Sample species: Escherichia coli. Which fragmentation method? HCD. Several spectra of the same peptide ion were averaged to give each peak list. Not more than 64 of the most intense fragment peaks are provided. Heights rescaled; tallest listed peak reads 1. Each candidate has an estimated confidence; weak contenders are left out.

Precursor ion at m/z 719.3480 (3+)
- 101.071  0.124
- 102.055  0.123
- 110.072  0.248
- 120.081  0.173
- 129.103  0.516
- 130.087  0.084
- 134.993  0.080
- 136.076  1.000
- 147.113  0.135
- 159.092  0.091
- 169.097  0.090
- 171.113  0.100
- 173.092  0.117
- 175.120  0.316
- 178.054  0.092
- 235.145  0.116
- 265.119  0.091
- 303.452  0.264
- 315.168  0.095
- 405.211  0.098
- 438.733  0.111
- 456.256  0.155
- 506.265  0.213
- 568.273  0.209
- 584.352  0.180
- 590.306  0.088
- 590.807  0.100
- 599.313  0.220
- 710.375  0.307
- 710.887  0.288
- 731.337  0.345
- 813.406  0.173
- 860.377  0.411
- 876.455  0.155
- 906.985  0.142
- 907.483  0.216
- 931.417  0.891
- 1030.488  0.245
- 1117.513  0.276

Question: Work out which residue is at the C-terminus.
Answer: R = arginine.

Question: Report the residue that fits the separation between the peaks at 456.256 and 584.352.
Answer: Gap: 128.096 | Match: lysine (K) | Residue mass: 128.095

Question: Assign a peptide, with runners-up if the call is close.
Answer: DRLAKYEYSVAEYYTER - 99%

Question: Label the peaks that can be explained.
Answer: Y immonium (136.08), y7 (931.42), y6 (860.38), y5 (731.34), y1 (175.12), y9 (1117.51), y8 (1030.49), y4 (568.27), b5 (584.35), b7 (876.46), b4 (456.26), E immonium (102.06), b7(2+) (438.73), internal VA (171.11), y3 (405.21), internal YT (265.12)

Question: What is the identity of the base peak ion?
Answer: The signal at m/z 136.076 corresponds to Y immonium, namely the immonium ion of tyrosine.

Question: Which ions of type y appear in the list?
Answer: y1, y3, y4, y5, y6, y7, y8 and y9.

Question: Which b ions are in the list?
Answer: b4, b5 and b7.